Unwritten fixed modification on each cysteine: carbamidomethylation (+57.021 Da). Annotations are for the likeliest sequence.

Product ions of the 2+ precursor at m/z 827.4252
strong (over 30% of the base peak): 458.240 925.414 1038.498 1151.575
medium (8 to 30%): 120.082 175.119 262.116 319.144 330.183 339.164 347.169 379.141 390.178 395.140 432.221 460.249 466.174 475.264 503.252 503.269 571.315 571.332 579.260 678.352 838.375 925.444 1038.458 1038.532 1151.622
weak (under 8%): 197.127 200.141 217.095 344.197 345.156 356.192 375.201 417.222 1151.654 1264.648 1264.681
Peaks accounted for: y1 +R 175.12, y3 +GD 347.17, y4 +I 460.25, y6 +FA 678.35, y7 +C 838.38, y8 +S 925.41, y9 +L 1038.50, y10 +I 1151.58, y11 +L 1264.68, b4 390.18, b5 +L 503.27, a5 475.26, internal FN 262.12, internal FNL 375.20, internal CFA 379.14, internal SCF 395.14, internal GFNL 432.22, internal SCFA 466.17, imm(F) 120.08
Peptide: AGFNLILSCFAIGDR - 99%
PTMs: only the fixed ones; Theoretical neutral mass: 1652.8345 Da; Bond coverage: 9 of 14; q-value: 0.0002; Source protein: Intraflagellar transport protein 88 homolog (Ift88, Q61371); Position in protein: 306-320; Species: Mus musculus; Stretches of unproven order: A1-N4, F10-A11, G13-D14

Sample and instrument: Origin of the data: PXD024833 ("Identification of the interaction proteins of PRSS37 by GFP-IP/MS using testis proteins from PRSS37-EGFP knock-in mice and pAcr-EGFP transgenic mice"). The material is from Mus musculus. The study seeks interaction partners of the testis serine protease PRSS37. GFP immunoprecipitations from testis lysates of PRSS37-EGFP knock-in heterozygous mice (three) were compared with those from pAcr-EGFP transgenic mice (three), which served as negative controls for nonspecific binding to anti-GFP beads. Sample conditions: material: testis; genotype: PRSS37-EGFP knock-in heterozygous; extract: anti-GFP immunoprecipitation. The protease here was trypsin. Instrument | TripleTOF 5600.